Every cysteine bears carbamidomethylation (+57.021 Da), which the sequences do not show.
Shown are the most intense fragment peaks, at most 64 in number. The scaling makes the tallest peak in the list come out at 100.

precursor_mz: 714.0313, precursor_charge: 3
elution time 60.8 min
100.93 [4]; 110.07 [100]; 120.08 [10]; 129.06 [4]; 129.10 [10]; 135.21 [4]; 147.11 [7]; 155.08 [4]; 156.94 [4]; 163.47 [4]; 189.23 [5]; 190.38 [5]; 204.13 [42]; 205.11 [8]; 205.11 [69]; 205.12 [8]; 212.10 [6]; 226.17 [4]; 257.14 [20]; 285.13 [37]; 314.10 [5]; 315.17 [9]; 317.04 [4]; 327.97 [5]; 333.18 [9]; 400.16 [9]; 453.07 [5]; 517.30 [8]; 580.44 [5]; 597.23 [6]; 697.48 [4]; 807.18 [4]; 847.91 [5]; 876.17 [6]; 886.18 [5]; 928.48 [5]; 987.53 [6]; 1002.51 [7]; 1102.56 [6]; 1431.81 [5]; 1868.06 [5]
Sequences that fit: {"HFN(deam)GRGPATVDLELDALEGK": 0.90}
Molecular formula: C93H146N26O32
Theoretical neutral mass: 2139.0596 Da
Share of listed intensity explained: 60%
Bond coverage: 9 of 19
Source protein: Zinc finger and BTB domain-containing protein 10 (ZBTB10, Q96DT7)
Species: Homo sapiens
Stretches of unproven order: H1-F2, G4-V10, L12-D15
Fragment ions: 147.11 (y1) | 204.13 (y2) | 333.18 (y3) | 517.30 (y5) | 987.53 (y9) | 1102.56 (y10) | 928.48 (y18^2) | 285.13 (b2) | 400.16 (b3) | 847.91 (b16^2) | 129.10 (y1-H2O) | 315.17 (y3-H2O) | 257.14 (a2) | 155.08 (GP internal) | 110.07 (Imm-H) | 120.08 (Imm-F)

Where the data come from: Species of origin: Homo sapiens. The sample: strain: U2OS; material: cells; method: Q Exactive HF; fraction: F1. Protease: trypsin. Ion dissociation was performed by HCD.